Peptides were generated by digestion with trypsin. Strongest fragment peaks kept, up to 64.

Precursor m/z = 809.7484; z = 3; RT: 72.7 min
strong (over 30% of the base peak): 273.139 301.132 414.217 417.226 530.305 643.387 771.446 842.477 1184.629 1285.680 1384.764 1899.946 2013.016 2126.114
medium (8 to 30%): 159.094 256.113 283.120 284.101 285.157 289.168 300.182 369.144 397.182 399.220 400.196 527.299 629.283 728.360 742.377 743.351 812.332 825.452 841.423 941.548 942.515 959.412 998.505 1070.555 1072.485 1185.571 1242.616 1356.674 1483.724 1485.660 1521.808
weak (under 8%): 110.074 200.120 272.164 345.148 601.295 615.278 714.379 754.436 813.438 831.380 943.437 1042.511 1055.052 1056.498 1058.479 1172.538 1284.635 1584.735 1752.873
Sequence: NWLLFAC[+57.0215]HVTNEVAQLIQGGR as its M+1 isotope
Probability correct: 90%
PTMs: carbamidomethylation on C7 | Calculated mass: 2425.2325 Da | Bonds covered: 17 of 20
Marked peaks: {"W immonium": 159.09, "a2": 273.14, "b2-H2O": 283.12, "b2-NH3": 284.10, "y3": 289.17, "b2": 301.13, "b3-NH3": 397.18, "y4-NH3": 400.20, "b3": 414.22, "y4": 417.23, "b4": 527.30, "y5": 530.31, "y6": 643.39, "b6-NH3": 728.36, "b12^2": 743.35, "y7-NH3": 754.44, "y7": 771.45, "y8-NH3": 825.45, "y15^2": 841.42, "y8": 842.48, "y9": 941.55, "y18-NH3^2": 998.51, "b8": 1042.51, "y19-NH3^2": 1055.05, "y10": 1070.56, "y11": 1184.63, "b10": 1242.62, "y12": 1285.68, "b11": 1356.67, "y13": 1384.76, "b12": 1485.66, "y14": 1521.81, "b13": 1584.74, "y16": 1752.87, "y17": 1899.95, "y18": 2013.02, "y19": 2126.11}